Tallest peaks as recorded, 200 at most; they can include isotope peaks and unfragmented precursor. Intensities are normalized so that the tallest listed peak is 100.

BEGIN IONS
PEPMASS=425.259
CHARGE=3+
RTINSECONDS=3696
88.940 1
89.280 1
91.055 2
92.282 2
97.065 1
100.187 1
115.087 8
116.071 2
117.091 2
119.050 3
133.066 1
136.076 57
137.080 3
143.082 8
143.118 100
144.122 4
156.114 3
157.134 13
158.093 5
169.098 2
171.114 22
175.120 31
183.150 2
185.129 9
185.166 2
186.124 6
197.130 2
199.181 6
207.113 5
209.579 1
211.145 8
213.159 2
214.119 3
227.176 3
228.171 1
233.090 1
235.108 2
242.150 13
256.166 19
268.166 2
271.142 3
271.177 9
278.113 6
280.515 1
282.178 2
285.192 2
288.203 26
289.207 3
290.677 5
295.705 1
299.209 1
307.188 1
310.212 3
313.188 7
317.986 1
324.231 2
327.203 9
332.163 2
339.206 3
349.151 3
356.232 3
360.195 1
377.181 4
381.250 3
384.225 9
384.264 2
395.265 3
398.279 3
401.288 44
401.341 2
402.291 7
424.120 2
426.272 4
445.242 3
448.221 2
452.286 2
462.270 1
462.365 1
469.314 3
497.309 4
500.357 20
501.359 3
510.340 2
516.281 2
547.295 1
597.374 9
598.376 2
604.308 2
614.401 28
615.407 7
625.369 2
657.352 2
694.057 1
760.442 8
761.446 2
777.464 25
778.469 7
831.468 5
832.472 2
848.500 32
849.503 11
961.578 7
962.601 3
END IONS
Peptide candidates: {"GIAALAYNVLLR": 0.99}
Modifications: none
Formula: C59H100N16O15
Calculated mass: 1272.7554 Da
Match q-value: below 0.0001
Precursor neutral mass: 1272.755 Da
Residues the ladder does not order: G1-I2
Annotation: a2 = 143.118; Y immonium = 136.076; y3 = 401.288; y7 = 848.500; y1 = 175.120; y5 = 614.401; y2 = 288.203; y6 = 777.464; b2 = 171.114; y4 = 500.357; IAA internal = 256.166; IA-28 internal = 157.134; b3 = 242.150; y7 M+1 = 849.503; IA internal = 185.129; y2-17 = 271.177; NVL internal = 327.203; y5-17 = 597.374; y6-17 = 760.442; AA internal = 143.082; AA-28 internal = 115.087; b4 = 313.188; y6 M+1 = 778.469; y8 = 961.578; y5 M+1 = 615.407; y3 M+1 = 402.291; YN internal = 278.113; LL-28 internal = 199.181; NV-28 internal = 186.124; y1-17 = 158.093; y7-17 = 831.468; AY-28 internal = 207.113; YNV internal = 377.181; a2 M+1 = 144.122; b6 = 497.309; AYN internal = 349.151; NV internal = 214.119; y4 M+1 = 501.359; Y immonium M+1 = 137.080; y2 M+1 = 289.207; LL internal = 227.176; a6 = 469.314; VL internal = 213.159; y6-17 M+1 = 761.446; AYNV internal = 448.221; AY internal = 235.108; a4 = 285.192; y3-17 = 384.264; VL-28 internal = 185.166; y7-17 M+1 = 832.472; y5-17 M+1 = 598.376

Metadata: organism=Fusarium graminearum. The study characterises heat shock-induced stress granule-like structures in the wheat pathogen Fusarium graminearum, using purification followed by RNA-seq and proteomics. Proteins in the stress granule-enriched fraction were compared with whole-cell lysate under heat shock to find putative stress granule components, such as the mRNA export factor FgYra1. Conditions of this sample: extract: stress granule-enriched fraction. The peptides result from digestion with trypsin. Data were collected on Q Exactive.